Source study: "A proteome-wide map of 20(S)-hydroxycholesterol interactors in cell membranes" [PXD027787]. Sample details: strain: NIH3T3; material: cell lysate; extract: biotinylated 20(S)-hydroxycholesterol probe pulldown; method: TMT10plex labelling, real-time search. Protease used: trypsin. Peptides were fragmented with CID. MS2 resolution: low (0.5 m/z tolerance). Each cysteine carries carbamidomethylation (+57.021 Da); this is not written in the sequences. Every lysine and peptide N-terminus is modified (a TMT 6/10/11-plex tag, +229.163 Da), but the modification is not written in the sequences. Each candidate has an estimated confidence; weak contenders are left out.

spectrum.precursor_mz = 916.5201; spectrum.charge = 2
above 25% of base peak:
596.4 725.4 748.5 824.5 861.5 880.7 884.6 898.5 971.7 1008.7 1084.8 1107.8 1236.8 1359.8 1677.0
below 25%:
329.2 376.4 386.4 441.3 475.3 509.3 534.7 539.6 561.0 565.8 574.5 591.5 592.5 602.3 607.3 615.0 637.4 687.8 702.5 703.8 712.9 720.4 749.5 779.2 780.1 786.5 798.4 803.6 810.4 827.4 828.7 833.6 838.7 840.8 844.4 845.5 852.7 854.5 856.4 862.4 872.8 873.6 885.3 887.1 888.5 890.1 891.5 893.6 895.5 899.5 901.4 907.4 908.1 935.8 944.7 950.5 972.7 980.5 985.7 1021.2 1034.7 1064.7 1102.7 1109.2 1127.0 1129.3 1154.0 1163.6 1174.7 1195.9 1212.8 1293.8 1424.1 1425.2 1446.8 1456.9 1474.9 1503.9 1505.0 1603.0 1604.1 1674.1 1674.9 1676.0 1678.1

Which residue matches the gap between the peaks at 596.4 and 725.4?
Peak-to-peak difference 129.0; matches glutamate (E), residue mass 129.0.

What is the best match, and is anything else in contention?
{"VGSFQLFVEGYK": "99%"}

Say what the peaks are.
- y1, 376.4
- b2, 386.4
- a4, 592.5
- y3, 596.4
- y4, 725.4
- b5, 748.5
- b5 iso1, 749.5
- y5, 824.5
- a6, 833.6
- b6, 861.5
- b6 iso1, 862.4
- y6, 971.7
- y6 iso1, 972.7
- b7, 1008.7
- y7, 1084.8
- b8, 1107.8
- y8, 1212.8
- b9, 1236.8
- b10, 1293.8
- y9, 1359.8
- y10, 1446.8
- b11, 1456.9
- y11, 1503.9
- y11 iso1, 1505.0

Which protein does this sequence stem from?
Phosphatidylinositol 4-kinase type 2-alpha (Pi4k2a, Q2TBE6), residues 257 to 268.

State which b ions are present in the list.
b2, b5, b6, b7, b8, b9, b10 and b11.